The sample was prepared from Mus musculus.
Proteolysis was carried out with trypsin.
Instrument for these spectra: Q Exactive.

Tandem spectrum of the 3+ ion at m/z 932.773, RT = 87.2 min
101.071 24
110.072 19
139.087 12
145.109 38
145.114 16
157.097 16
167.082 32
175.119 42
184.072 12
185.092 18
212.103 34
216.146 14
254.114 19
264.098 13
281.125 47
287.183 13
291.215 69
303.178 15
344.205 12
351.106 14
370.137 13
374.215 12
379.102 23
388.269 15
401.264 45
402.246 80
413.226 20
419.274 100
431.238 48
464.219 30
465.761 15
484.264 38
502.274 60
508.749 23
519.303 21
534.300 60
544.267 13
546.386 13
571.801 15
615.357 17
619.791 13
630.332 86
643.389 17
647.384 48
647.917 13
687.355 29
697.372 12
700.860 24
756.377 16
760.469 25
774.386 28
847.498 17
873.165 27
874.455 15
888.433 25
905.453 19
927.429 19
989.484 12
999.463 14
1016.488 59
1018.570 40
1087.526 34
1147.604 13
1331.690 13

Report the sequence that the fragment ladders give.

The precursor at m/z 932.773 with charge 3+ has a neutral mass of 2795.297 Da.

y ladder from the C-terminus, baseline water + proton = 19.018:
y1 291.215: +272.197 = K(+144.10)
y2 419.274: +128.059 = Q
y3 534.300: +115.026 = D
y4 647.384: +113.084 = L/I
y5 760.469: +113.085 = L/I
y6 847.498: +87.029 = S
y8 1018.570: +171.072 = a gap (could be G + N, in either order)
y9 1147.604: +129.034 = E
y11 1331.690: +184.086 = a gap (could be P + S, in either order)
Final y -> MH+: 1464.61 = a gap (residues unknown)

With a proton (1.007) as the starting point, the b ladder from the N-terminus reads:
b1 216.146: +215.139 = A with the terminal +144.10
b2 287.183: +71.037 = A
b3 344.205: +57.022 = G
b4 431.238: +87.033 = S
b5 502.274: +71.036 = A
b6 630.332: +128.058 = Q
b7 687.355: +57.023 = G
b8 774.386: +87.031 = S
b9 888.433: +114.047 = N
b10 1016.488: +128.055 = Q
b11 1087.526: +71.038 = A

Given the precursor mass, the b ion at 1087.526 and the y ion at 1331.690 break bonds that are 378.10 apart: a gap (residues unknown)

Reading, N- to C-terminus: [iTRAQ4plex]-AAGSAQGSNQA<gap 378.10><gap 184.086>E<gap 171.072>SLLDQK[iTRAQ4plex] (unresolved stretches are given as masses). Leu and Ile weigh the same, so both are written L.

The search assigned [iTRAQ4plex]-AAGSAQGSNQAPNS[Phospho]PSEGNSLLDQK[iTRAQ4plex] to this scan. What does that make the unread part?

378.10 = PNS[Phospho] (calculated 378.094)
184.086 = PS (calculated 184.085)
171.072 = GN (calculated 171.064)
Peptide mass: 2795.297 Da (calculated).

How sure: highly likely
Assigned peaks: 419.274: y2, 630.332: b6, 402.246: y2-NH3, 291.215: y1, 534.300: y3, 502.274: b5, 1016.488: b10, 431.238: b4, 647.384: y4, 401.264: y2-H2O, 1018.570: y8, 484.264: b5-H2O, 145.109: cleaved tag, 212.103: internal PN, 1087.526: b11, 167.082: internal PS-H2O, 687.355: b7, 774.386: b8, 888.433: b9, 760.469: y5, 700.860: y12-H3PO4 2+, 101.071: imm. Q, 379.102: internal PNS[Phospho], 413.226: b4-H2O, 185.092: internal PS, 847.498: y6, 756.377: b8-H2O, 157.097: internal PS-CO, 999.463: b10-NH3, 216.146: b1, 1147.604: y9, 1331.690: y11, 287.183: b2, 344.205: b3